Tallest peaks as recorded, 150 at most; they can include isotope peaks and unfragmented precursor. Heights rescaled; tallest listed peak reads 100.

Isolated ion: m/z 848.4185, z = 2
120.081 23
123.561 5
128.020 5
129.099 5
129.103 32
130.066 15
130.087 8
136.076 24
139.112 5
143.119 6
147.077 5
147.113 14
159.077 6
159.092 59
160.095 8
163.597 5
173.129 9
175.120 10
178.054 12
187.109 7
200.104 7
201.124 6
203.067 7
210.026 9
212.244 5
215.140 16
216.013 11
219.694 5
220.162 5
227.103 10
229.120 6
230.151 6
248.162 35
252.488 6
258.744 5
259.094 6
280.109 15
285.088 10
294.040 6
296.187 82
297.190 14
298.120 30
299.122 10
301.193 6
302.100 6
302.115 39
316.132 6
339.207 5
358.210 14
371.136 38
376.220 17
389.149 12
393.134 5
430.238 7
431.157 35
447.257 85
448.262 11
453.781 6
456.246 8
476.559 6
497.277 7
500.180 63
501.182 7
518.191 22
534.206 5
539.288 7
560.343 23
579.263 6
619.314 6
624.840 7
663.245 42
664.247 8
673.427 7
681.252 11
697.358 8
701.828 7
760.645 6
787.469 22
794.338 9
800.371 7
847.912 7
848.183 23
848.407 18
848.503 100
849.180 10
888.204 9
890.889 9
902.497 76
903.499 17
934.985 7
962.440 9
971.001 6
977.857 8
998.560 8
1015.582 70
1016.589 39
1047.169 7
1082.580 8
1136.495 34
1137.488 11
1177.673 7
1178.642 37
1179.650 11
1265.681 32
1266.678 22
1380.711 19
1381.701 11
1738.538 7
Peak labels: y(1) = 147.11 | y(2) = 248.16 | y(3) = 376.22 | y(4) = 447.26 | y(5) = 560.34 | y(6) = 673.43 | y(7) = 787.47 | y(8) = 902.50 | y(9) = 1015.58 | y(10) = 1178.64 | y(11) = 1265.68 | y(12) = 1380.71 | b(2) = 316.13 | b(3) = 431.16 | b(4) = 518.19 | b(5) = 681.25 | b(6) = 794.34 | b(9) = 1136.50 | y(1)-H2O = 129.10 | y(1)-NH3 = 130.09 | y(2)-H2O = 230.15 | y(3)-H2O = 358.21 | y(9)-NH3 = 998.56 | b(2)-H2O = 298.12 | b(4)-H2O = 500.18 | b(5)-H2O = 663.25 | AQ internal = 200.10 | ID-CO internal = 201.12 | DS internal = 203.07 | ID internal = 229.12 | WD internal = 302.12 | WDS-H2O internal = 371.14 | WDS internal = 389.15 | IDNL internal = 456.25 | Y immonium = 136.08 | W immonium = 159.09 | W immonium 13C = 160.10 | b(2)-H2O 13C = 299.12 | y(4) 13C = 448.26 | b(4)-H2O 13C = 501.18 | b(5)-H2O 13C = 664.25 | y(8) 13C = 903.50 | y(9) 13C = 1016.59 | y(10) 13C = 1179.65 | y(11) 13C = 1266.68
Top hit: (ac)-SWDSYIDNLIAQTK
Match confidence: 0.99
PTMs: acetylation on the N-terminus
Formula: C76H114N18O26
Mass error: +4.3 ppm
Cleavages seen: 12 of 13
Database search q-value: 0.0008
Measured neutral mass: 1694.822 Da
Residues the ladder does not order: S1-W2

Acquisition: Proteins were subjected to digestion with trypsin. The peptide ions were fragmented by HCD; the mass spectrometer was Q Exactive.